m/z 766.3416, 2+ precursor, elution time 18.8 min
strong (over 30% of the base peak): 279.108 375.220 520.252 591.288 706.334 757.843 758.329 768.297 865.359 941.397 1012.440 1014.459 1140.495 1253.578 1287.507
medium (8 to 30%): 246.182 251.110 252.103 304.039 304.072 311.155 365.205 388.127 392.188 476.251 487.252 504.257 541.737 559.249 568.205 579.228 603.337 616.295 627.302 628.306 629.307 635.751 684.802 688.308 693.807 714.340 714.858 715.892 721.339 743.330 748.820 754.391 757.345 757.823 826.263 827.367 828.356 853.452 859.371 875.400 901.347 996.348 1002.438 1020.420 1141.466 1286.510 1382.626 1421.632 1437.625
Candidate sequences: unknown
Neutral mass: 1530.669 Da

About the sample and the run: Species of origin: Homo sapiens. Experimental condition: material: esophagogastric junction tissue. Protease for the digest: trypsin. Spectra were acquired on autoflex.